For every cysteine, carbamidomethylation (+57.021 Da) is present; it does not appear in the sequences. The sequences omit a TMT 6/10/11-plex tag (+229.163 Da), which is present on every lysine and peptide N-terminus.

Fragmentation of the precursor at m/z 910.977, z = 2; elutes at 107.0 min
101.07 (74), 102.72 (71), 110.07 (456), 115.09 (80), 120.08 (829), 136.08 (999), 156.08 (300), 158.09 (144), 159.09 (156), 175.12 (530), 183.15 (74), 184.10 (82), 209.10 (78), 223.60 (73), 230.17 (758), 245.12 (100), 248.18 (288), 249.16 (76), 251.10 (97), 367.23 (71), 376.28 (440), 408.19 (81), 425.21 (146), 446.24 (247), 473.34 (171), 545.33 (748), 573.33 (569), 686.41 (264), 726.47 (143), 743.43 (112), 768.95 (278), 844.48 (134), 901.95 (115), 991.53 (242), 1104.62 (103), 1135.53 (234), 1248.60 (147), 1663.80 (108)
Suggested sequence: D(-h2o)VFLGTFLYEYSR, probability 0.85
Modified residues: dehydration on D1; Molecular formula: C85[13C]4H126N17[15N]O23; Calculated mass: 1819.9348 Da; Bonds covered: 8 of 12; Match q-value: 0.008; Species: Felis catus; Observed mass: 1819.939 Da
Annotated peaks: 175.12 y1 | 425.21 y3 | 1135.53 y9 | 573.33 b3 | 686.41 b4 | 743.43 b5 | 844.48 b6 | 991.53 b7 | 1104.62 b8 | 158.09 y1-NH3 | 245.12 y2-NH3 | 408.19 y3-NH3 | 545.33 a3 | 901.95 precursor-H2O++ | 251.10 internal-YS | 120.08 F immonium | 136.08 Y immonium | 230.17 whole tag

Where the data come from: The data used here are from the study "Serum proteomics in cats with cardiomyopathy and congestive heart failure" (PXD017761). The sample originates from Felis catus. The sample: material: serum. Digestion enzyme: trypsin. Acquisition instrument: Q Exactive.